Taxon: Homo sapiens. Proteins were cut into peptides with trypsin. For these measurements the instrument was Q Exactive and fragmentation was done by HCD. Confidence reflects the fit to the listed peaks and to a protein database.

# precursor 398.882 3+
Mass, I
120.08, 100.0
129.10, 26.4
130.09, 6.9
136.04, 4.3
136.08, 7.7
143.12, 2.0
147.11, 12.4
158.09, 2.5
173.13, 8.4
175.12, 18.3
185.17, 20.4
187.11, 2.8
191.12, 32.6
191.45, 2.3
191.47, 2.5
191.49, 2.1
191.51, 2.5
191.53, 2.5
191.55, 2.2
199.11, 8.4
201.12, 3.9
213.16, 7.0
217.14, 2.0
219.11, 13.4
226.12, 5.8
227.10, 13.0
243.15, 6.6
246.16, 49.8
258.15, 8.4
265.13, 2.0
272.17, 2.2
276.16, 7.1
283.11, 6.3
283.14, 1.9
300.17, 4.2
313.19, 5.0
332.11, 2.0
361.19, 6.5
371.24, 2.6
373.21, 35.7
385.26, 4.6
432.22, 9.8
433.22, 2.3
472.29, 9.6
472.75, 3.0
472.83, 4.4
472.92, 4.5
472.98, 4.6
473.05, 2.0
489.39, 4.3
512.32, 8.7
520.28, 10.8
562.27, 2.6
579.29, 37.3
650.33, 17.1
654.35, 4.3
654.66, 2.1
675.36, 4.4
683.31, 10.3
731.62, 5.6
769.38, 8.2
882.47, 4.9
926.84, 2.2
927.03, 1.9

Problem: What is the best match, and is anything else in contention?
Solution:
* NKGVLM(diox)FPEK [0.90]

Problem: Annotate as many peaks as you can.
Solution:
ion	m/z
F immonium	120.08
y1-H2O	129.10
y1-NH3	130.09
y1	147.11
int. VL-CO	185.17
y3++	187.11
b4-H2O++	191.12
int. PE-CO	199.11
int. VL	213.16
b2-NH3	226.12
int. PE	227.10
b2	243.15
y2-H2O	258.15
a3	272.17
y2	276.16
b3-NH3	283.14
b3	300.17
y3	373.21
b5	512.32
y4	520.28
b6	675.36
y5	683.31

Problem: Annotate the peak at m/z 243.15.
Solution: That peak, m/z 243.15, is b2: the first 2 residues (NK), charge 1+.

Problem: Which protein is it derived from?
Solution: Structure-specific endonuclease subunit SLX4 (SLX4, Q8IY92), residues 1111 to 1120.

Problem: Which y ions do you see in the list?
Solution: y1, y2, y3, y4 and y5.